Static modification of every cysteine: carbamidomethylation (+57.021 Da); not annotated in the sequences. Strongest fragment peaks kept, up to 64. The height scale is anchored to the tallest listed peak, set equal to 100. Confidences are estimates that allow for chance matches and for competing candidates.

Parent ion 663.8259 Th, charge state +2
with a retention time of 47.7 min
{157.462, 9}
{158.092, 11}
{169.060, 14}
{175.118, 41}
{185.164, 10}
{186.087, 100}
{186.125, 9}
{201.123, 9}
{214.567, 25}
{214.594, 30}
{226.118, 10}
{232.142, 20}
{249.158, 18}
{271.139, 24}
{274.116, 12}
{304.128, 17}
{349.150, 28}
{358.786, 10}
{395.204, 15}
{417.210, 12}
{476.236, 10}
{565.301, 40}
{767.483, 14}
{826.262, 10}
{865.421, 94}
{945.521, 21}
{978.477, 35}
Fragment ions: 175.118: y1+; 232.142: y2+; 395.204: y3+; 565.301: y5+; 865.421: y8+; 186.087: b2+; 349.150: b3+; 169.060: b2-NH3+; 158.092: a2+
Rank 1: ANYIGQDGLYGR
Probability correct: 99%
Modified residues: none
Molecular formula: C58H87N17O19
Mass error: +0.6 ppm
Bond coverage: 7 of 11
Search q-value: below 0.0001
From protein: N-acetylmuramoyl-L-alanine amidase Rv3717 (Rv3717, I6Y4D2)
Position in protein: 172-183
Taxon: Mycobacterium tuberculosis
Measured neutral mass: 1325.637 Da

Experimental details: The sample is from Mycobacterium tuberculosis. Sample details: material: cells; medium: Middlebrook 7H9 with OADC; extract: whole-cell lysate, in-gel trypsin digest. The digest was prepared with trypsin. Analysis was carried out on Q Exactive.